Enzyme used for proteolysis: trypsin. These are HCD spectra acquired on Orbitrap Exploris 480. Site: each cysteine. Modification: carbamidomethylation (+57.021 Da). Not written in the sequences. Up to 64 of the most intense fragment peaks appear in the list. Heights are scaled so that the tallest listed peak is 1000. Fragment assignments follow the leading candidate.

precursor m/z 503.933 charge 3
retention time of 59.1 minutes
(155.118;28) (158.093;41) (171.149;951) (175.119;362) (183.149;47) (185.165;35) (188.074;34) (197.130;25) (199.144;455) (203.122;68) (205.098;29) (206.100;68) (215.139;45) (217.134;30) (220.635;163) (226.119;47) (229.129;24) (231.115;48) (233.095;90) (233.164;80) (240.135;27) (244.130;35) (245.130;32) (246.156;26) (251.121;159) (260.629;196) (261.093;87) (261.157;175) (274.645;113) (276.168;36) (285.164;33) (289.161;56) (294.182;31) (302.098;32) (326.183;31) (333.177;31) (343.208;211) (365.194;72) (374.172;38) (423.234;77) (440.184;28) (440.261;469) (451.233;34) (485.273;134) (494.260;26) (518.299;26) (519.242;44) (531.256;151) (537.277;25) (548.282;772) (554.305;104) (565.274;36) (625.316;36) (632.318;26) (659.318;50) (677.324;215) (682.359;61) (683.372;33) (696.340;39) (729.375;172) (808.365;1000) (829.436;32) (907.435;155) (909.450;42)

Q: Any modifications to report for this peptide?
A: Modifications to report: none.

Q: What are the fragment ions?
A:
175.119  y1 +R
246.156  y2 +A
343.208  y3 +P
440.261  y4 +P
220.635  y4²⁺
554.305  y5 +N
682.359  y7 +GA
829.436  y8 +F
625.316  y11²⁺ +KEY
261.157  b2 +IF
518.299  b4 +KE
158.093  y1-NH3
229.129  y2-NH3
326.183  y3-NH3
423.234  y4-NH3
537.277  y5-NH3
333.177  y7-NH3²⁺
233.164  a2
440.184  int(EYF)

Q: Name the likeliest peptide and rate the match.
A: IFKEYFGANPPAR
Assignment confidence: very strong
Runners-up: nothing close
Probably mixed in: VVMEPFER, 2+, precursor 503.75. Ions: b2 199.144, y3 451.233, y4 548.282, y5 677.324, y6 808.365, y7 907.435